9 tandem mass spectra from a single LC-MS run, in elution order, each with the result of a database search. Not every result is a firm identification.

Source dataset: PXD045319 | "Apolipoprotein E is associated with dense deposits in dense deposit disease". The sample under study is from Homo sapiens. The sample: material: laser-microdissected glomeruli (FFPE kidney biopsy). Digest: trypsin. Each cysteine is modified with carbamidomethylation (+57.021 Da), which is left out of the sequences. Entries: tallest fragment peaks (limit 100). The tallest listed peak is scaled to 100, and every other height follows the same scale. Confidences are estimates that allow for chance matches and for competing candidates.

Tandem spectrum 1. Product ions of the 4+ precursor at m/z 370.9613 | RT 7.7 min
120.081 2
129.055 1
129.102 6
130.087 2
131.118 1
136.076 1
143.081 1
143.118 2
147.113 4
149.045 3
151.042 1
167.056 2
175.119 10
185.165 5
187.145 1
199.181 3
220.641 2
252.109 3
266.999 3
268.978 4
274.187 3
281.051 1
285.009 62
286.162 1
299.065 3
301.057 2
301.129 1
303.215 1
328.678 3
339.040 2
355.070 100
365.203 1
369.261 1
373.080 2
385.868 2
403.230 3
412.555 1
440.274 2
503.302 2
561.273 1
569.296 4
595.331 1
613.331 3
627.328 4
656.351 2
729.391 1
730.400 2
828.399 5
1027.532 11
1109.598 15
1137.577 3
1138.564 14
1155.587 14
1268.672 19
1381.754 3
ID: VLLQGK[+14.0157]GDSEHKR (prob. 85%)
Peak identities:
175.119,y1
303.215,y2
440.274,y3
220.641,y3^2
656.351,y5
328.678,y5^2
828.399,y7
1027.532,y9
1155.587,y10
385.868,y10^3
1268.672,y11
1381.754,y12
1137.577,y10-H2O
1138.564,y10-NH3
569.296,y10-H2O^2
185.165,a2

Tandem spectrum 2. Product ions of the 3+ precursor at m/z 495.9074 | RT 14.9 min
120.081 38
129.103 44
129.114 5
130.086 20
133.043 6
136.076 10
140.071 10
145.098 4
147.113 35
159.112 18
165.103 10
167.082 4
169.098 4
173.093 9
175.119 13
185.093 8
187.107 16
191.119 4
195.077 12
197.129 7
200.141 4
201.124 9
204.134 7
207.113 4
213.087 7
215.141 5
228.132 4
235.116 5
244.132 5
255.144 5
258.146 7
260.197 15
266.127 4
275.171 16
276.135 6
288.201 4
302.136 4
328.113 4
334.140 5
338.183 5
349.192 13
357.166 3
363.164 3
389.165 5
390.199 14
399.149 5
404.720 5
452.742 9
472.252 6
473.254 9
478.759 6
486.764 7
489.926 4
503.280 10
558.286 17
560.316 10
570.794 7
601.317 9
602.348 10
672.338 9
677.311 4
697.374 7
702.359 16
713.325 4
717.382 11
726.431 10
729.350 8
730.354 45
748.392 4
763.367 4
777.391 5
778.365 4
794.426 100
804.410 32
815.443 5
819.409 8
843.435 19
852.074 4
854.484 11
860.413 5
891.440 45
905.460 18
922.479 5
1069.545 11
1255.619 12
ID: ETDAFQPHK[+27.9949]QTR (prob. 90%)
Peak identities:
175.119,y1
560.316,y4
697.374,y5
349.192,y5^2
794.426,y6
922.479,y7
1069.545,y8
570.794,y9^2
1255.619,y10
777.391,y6-NH3
905.460,y7-NH3
452.742,y7-H2O^2
213.087,b2-H2O
328.113,b3-H2O
399.149,b4-H2O
334.140,internal-DAF
120.081,imm F
129.114,imm R

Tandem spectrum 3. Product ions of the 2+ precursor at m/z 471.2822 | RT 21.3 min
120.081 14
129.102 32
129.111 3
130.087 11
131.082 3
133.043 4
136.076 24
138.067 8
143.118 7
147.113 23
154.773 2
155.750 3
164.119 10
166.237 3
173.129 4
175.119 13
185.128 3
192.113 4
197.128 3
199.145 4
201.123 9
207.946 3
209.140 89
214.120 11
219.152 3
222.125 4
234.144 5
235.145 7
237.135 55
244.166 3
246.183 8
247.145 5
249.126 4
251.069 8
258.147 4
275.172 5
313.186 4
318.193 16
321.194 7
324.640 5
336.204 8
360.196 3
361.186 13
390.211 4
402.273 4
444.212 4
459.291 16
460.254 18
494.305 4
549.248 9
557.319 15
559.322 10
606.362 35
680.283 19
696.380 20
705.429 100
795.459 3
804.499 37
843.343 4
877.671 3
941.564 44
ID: HVVFGK[+27.9949]VK (prob. 90%)
Peak identities:
147.113,y1
246.183,y2
402.273,y3
459.291,y4
606.362,y5
705.429,y6
804.499,y7
237.135,b2
336.204,b3
696.380,b6
795.459,b7
129.102,y1-H2O
130.087,y1-NH3
318.193,b3-H2O
209.140,a2
941.564,precursor
199.145,internal-VV
214.120,internal-GK[+27.9949]
247.145,internal-VF
313.186,internal-GK[+27.9949]V
361.186,internal-FGK[+27.9949]
460.254,internal-VFGK[+27.9949]
120.081,imm F

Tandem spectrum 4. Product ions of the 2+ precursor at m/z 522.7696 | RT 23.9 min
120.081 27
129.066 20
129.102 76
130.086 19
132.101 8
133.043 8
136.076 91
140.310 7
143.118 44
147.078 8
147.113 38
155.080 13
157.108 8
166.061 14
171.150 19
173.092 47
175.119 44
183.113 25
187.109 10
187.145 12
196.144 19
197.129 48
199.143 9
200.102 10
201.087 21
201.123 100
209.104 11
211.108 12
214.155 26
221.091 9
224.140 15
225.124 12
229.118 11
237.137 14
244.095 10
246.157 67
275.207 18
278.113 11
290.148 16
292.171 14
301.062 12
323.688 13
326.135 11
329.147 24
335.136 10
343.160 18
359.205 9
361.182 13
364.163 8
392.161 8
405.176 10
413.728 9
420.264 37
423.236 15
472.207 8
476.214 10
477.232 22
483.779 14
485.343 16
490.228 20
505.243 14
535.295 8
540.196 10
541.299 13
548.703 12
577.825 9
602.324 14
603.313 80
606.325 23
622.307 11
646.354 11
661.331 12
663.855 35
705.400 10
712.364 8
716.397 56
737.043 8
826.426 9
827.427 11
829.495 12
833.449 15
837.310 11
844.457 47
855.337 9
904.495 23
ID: AEQLLQ[+0.9840]DAR (prob. 99%)
Peak identities:
175.119,y1
246.157,y2
361.182,y3
490.228,y4
603.313,y5
716.397,y6
844.457,y7
201.087,b2
329.147,b3
157.108,y1-H2O
827.427,y7-NH3
413.728,y7-H2O^2
173.092,a2

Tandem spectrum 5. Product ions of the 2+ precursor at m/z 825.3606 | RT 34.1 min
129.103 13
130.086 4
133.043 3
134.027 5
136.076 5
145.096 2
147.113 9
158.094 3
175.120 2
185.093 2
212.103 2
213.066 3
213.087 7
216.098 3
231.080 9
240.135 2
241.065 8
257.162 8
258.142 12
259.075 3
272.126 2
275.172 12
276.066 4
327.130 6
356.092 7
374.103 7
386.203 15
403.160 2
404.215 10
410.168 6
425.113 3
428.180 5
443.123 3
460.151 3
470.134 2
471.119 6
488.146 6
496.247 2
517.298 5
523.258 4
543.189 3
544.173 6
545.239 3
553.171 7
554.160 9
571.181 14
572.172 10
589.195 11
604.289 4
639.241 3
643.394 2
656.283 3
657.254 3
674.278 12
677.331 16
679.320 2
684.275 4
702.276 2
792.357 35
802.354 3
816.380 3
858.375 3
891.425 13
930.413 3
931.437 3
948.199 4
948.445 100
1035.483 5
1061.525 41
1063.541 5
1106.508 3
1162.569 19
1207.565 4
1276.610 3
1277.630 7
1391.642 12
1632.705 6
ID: unassigned

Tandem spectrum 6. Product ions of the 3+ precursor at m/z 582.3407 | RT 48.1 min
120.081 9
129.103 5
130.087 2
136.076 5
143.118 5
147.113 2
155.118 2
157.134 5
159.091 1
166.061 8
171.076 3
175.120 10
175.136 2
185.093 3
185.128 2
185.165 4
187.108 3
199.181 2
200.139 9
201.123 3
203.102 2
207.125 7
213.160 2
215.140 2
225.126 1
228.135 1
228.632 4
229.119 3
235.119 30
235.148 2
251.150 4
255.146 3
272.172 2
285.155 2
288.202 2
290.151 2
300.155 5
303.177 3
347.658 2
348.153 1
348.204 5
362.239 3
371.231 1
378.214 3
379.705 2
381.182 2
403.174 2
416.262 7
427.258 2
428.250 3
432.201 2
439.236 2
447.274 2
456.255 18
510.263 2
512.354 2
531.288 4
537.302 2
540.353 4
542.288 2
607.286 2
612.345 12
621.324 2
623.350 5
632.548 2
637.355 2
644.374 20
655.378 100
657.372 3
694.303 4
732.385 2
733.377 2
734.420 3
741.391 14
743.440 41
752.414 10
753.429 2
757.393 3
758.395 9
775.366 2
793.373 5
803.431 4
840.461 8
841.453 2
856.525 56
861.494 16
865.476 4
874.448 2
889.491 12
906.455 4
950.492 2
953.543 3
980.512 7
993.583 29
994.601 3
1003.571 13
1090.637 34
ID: KAGK[+42.0106]LDPHLVLDQLR (prob. 75%) / K[+42.0106]AGKLDPHLVLDQLR (prob. 15%)
Positional isomers that this scan does not fully resolve.
Peak identities under the best match:
175.120,y1
288.202,y2
416.262,y3
531.288,y4
644.374,y5
743.440,y6
856.525,y7
993.583,y8
1090.637,y9
200.139,b2
540.353,b5
655.378,b6
889.491,b8
120.081,b3-H2O^2
734.420,b7-H2O
512.354,a5
861.494,a8
185.165,internal-LV-CO
201.123,internal-LD-CO
207.125,internal-PH-CO
213.160,internal-LV
228.135,internal-GK[+42.0106]
229.119,internal-LD
235.119,internal-PH
251.150,internal-HL
348.204,internal-PHL
447.274,internal-PHLV
143.118,imm K(ac)

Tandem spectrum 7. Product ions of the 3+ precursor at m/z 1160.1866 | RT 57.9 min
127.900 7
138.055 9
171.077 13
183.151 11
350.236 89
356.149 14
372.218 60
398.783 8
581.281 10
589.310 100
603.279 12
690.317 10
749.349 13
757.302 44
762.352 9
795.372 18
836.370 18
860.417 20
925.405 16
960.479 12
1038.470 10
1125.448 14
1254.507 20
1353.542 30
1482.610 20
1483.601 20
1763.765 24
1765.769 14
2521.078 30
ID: VSGISMDVAVPEETGQDPALEVEQ[+0.9840]CSCPPGYR (prob. 90%)
Peak identities:
589.310,y5
749.349,y6
836.370,y7
1125.448,y9
1254.507,y10
1353.542,y11
1482.610,y12
1763.765,y15
690.317,b7
860.417,b9
356.149,internal-PEE
1483.601,y12 isotope

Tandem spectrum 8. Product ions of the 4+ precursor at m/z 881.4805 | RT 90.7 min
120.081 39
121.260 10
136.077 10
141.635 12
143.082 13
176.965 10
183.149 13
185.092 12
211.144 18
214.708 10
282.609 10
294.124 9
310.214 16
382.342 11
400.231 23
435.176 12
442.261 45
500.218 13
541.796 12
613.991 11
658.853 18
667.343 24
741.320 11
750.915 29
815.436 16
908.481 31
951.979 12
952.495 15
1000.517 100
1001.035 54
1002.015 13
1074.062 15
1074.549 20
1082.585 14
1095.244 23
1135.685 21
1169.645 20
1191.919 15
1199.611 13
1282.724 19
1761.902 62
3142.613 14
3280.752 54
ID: AAVPIVNLKDELLFPSWEALFSGSEGPLK[+14.0157]PGAR (prob. 30%) / AAVPIVNLKDELLFPSWEALFSGSE[+14.0157]GPLKPGAR (prob. 10%)
Positional isomers that this scan does not fully resolve.
Peak identities under the best match:
400.231,y4
1082.585,y11
541.796,y11^2
1169.645,y12
658.853,y13^2
750.915,y15^2
815.436,y16^2
908.481,y17^2
951.979,y18^2
1000.517,y19^2
667.343,y19^3
1074.062,y20^2
143.082,b2
310.214,internal-VPI
500.218,internal-PSWE
120.081,imm F

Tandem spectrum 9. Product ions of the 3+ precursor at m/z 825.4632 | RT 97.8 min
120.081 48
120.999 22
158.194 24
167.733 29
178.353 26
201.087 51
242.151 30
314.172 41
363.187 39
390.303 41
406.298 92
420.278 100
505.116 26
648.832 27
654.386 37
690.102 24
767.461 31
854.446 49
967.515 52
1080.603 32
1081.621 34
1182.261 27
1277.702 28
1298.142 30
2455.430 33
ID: AELLQVLQSLEAVLIQTVYN[+0.9840]TK (prob. 75%)
Peak identities:
363.187,y3
967.515,y8
1080.603,y9
854.446,y15^2
201.087,b2
314.172,b3
654.386,b6
767.461,b7
1277.702,b12-H2O